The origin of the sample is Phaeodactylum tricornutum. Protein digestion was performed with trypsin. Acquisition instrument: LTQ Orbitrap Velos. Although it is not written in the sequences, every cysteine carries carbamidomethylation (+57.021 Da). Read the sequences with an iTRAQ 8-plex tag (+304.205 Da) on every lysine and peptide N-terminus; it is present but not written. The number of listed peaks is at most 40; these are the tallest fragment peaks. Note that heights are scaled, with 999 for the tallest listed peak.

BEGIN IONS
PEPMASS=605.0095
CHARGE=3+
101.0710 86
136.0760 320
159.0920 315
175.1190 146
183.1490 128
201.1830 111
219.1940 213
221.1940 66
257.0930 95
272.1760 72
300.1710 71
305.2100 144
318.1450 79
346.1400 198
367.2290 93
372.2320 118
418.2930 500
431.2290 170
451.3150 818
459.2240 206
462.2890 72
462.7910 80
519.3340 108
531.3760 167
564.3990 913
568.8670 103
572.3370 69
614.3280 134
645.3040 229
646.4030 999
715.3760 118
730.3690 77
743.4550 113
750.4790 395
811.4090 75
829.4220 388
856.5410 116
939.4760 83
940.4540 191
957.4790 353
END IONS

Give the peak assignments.
| m/z | ion |
|---|---|
| 175.1190 | y1+ |
| 614.3280 | y4+ |
| 715.3760 | y5+ |
| 829.4220 | y6+ |
| 957.4790 | y7+ |
| 418.2930 | b1+ |
| 531.3760 | b2+ |
| 646.4030 | b3+ |
| 743.4550 | b4+ |
| 856.5410 | b5+ |
| 811.4090 | y6-H2O+ |
| 939.4760 | y7-H2O+ |
| 940.4540 | y7-NH3+ |
| 101.0710 | Q immonium |
| 136.0760 | Y immonium |
| 305.2100 | intact tag |

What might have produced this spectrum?
LIDPLQNTYYLR
Estimated confidence: 99%

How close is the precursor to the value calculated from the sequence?
Calc. m/z 605.0102, error -1.2 ppm.